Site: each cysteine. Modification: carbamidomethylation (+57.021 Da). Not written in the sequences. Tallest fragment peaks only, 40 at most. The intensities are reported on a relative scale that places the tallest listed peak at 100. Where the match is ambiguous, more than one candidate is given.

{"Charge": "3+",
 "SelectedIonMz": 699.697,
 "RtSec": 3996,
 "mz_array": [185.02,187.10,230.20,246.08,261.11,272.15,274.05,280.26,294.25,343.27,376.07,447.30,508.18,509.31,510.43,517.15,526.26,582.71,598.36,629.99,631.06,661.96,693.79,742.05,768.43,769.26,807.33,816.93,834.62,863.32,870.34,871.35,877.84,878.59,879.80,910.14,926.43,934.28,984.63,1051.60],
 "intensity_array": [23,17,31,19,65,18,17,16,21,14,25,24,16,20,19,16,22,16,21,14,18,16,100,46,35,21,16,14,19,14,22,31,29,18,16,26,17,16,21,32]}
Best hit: QTISNACGTIGLIHAIAN(deam)NK 90%; QTISNACGTIGLIHAIANN(deam)K 5%
Elemental formula: C88H149N27O30S; Theoretical neutral mass: 2096.0684 Da; Intensity explained: 58%; Cleavages seen: 11 of 19; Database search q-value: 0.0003; Measured neutral mass: 2096.069 Da
Fragment ions (first sequence):
230.20	b2
261.11	y2
343.27	b3
376.07	y3
447.30	y4
526.26	y10^2 or b5-H2O
582.71	y11^2
598.36	b6-NH3
661.96	y13^2
693.79	prec-H2O^3
742.05	y14^2
768.43	y7
769.26	y7 isotope
816.93	b16-H2O^2
834.62	y16^2
877.84	y17^2
910.14	b18-H2O^2
1051.60	y10

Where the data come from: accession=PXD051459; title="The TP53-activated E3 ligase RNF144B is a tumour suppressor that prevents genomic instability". Source organism: Mus musculus. Experimental condition: material: oncogene-expressing (E1A, HRas G12V) mouse embryonic fibroblasts; genotype: control shRNA (Renilla); medium: DMEM with 10% FBS. Peptides were generated by digestion with trypsin. The instrument in this experiment was Orbitrap Eclipse; ions were fragmented by HCD. Fragments were measured at unit resolution, so match them within 0.5 m/z.